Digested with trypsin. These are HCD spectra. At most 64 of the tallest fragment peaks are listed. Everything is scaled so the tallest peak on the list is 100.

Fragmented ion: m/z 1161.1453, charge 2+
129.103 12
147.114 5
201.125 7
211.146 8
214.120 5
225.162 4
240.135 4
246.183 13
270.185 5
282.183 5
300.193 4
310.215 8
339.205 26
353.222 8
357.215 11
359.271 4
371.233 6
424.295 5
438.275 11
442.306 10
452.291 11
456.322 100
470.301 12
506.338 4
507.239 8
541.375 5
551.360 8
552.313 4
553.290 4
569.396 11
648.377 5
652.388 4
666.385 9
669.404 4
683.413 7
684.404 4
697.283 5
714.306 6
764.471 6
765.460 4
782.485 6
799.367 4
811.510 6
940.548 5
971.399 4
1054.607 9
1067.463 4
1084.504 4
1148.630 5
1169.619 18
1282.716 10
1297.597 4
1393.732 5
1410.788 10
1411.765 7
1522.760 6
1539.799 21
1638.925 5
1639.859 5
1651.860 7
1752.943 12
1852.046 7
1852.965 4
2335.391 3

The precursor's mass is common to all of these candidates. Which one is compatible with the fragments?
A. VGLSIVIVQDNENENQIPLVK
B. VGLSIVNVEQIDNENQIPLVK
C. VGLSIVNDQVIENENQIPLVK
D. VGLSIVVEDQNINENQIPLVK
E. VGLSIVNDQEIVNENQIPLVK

Which one? B, VGLSIVNVEQIDNENQIPLVK. b and y ions matched to peaks: 13 for A, 17 for B, 13 for C, 12 for D and 13 for E.

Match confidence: very high, 99%
Identified fragments:
- y1, 147.114
- y2, 246.183
- y3, 359.271
- y4, 456.322
- y5, 569.396
- y7, 811.510
- y8, 940.548
- y9, 1054.607
- y10, 1169.619
- y11, 1282.716
- y12, 1410.788
- y13, 1539.799
- y15, 1752.943
- b3, 270.185
- b4, 357.215
- b5, 470.301
- b7, 683.413
- b8, 782.485
- y12-NH3, 1393.732
- y13-NH3, 1522.760
- b4-H2O, 339.205
- b5-H2O, 452.291
- b6-H2O, 551.360
- b7-NH3, 666.385
- b8-H2O, 764.471
- b8-NH3, 765.460
- a2, 129.103
- a5, 442.306
- int(LS), 201.125
- int(IP), 211.146
- int(VN), 214.120
- int(SIV-H2O), 282.183
- int(SIV), 300.193
- int(PLV), 310.215
- int(GLSI), 371.233